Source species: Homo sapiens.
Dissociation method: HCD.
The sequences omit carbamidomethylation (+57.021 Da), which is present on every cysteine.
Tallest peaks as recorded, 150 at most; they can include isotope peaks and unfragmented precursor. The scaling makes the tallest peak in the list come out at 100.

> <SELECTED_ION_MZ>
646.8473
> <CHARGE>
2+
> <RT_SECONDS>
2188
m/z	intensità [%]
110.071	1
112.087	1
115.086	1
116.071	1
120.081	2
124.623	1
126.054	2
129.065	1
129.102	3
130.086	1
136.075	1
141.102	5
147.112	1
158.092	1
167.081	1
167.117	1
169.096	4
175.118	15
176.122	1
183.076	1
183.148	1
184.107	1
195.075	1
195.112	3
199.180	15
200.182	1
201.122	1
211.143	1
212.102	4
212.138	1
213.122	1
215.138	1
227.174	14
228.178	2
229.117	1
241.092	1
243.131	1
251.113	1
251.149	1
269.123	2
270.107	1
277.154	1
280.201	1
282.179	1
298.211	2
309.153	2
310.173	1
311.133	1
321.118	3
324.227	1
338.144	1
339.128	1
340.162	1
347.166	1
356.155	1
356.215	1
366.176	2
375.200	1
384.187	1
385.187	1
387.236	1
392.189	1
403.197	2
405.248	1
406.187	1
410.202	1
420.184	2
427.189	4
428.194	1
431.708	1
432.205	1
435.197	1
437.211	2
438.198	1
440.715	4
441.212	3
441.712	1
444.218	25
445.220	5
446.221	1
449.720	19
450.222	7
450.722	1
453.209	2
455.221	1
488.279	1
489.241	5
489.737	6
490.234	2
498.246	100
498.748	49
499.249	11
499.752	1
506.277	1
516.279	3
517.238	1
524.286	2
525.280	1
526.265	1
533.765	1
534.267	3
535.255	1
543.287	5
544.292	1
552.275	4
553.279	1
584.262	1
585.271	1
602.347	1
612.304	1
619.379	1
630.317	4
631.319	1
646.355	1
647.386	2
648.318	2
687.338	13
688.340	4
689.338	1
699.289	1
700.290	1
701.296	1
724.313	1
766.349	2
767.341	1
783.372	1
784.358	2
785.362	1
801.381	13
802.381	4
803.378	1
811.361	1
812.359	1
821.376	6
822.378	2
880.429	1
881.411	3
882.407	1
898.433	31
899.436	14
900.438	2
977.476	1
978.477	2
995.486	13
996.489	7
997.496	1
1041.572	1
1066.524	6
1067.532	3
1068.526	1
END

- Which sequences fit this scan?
  ILAPPNGSVPGDR
Estimated confidence: high, 99%

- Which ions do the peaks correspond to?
  112.09: imm R-NH3
141.10: int(AP-CO)
158.09: y1-NH3
167.12: int(PP-CO)
169.10: int(AP)
175.12: y1
176.12: y1 isotope
184.11: int(PN-CO)
195.11: int(PP)
199.18: a2
200.18: a2 isotope
212.10: int(PN)
227.17: b2
228.18: b2 isotope
269.12: int(PNG)
270.11: int(PGD)
280.20: b3-H2O
282.18: int(LAP)
298.21: b3
309.15: int(PPN)
347.17: y3
356.16: int(PNGS)
366.18: int(PPNG)
392.19: y8-H2O++
427.19: y4-NH3
428.19: y4-NH3 isotope
440.72: y9-H2O++
444.22: y4
445.22: y4 isotope
446.22: y4 2nd isotope
449.72: y9++
450.22: y9++ isotope
450.72: y9++ 2nd isotope
453.21: int(PPNGS)
455.22: int(PNGSV)
489.24: y10-H2O++
489.74: y10-NH3++
490.23: y10-NH3++ isotope
498.25: y10++
498.75: y10++ isotope
499.25: y10++ 2nd isotope
499.75: y10++ 3rd isotope
525.28: y5-H2O
526.27: y5-NH3
533.77: y11++
543.29: y5
544.29: y5 isotope
552.28: int(PPNGSV)
553.28: int(PPNGSV) isotope
612.30: y6-H2O
630.32: y6
631.32: y6 isotope
687.34: y7
688.34: y7 isotope
689.34: y7 2nd isotope
783.37: y8-H2O
784.36: y8-NH3
785.36: y8-NH3 isotope
801.38: y8
802.38: y8 isotope
803.38: y8 2nd isotope
880.43: y9-H2O
881.41: y9-NH3
882.41: y9-NH3 isotope
898.43: y9
899.44: y9 isotope
900.44: y9 2nd isotope
977.48: y10-H2O
995.49: y10
996.49: y10 isotope
997.50: y10 2nd isotope
1066.52: y11
1067.53: y11 isotope
1068.53: y11 2nd isotope

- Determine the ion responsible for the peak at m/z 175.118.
  The peak at m/z 175.118 comes from y1, that is, the last residue (R), charge 1+.